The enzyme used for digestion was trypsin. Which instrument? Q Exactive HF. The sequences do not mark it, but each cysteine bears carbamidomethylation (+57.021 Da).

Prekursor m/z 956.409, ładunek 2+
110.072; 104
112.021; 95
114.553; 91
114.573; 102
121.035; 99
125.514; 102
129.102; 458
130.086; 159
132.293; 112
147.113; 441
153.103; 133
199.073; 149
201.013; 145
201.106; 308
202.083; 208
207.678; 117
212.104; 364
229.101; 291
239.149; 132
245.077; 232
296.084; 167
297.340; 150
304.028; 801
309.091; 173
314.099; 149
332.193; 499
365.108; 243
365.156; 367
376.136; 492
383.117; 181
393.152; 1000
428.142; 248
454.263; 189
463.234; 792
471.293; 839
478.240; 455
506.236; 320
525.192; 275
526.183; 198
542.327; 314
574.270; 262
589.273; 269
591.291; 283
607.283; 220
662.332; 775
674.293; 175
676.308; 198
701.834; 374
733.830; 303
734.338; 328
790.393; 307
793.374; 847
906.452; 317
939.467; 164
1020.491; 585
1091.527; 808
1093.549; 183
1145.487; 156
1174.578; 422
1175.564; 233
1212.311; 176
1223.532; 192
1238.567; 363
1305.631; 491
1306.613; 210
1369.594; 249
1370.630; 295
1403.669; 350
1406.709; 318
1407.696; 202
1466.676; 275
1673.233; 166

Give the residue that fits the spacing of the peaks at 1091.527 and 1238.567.
The match is methionine (M) with oxidation: gap 147.040, residue mass 147.035.

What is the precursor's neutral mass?
1910.803 Da, obtained as 2 × (m/z − 1.00728).

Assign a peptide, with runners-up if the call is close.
{"EDSNPMM[Oxidation]ANLMAQMGQK": 0.95}

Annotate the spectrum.
| m/z | ion |
|---|---|
| 793.374 | y7 |
| 1091.527 | y10 |
| 463.234 | y4 |
| 662.332 | y6 |
| 1020.491 | y9 |
| 332.193 | y3 |
| 376.136 | int PMM[Oxidation] |
| 129.102 | y1-H2O |
| 147.113 | y1 |
| 1174.578 | y11-CH4SO |
| 701.834 | y13-CH4SO^2 |
| 1238.567 | y11 |
| 734.338 | y13^2 13C |
| 906.452 | y8 |
| 733.830 | y13^2 |
| 591.291 | y5 |
| 525.192 | b5-H2O |
| 1466.676 | y13 |
| 574.270 | y5-NH3 |
| 1369.594 | y12 |
| 428.142 | b4-H2O |
| 245.077 | b2 |
| 526.183 | b5-NH3 |
| 130.086 | y1-NH3 |
| 314.099 | b3-H2O |

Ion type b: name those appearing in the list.
b2.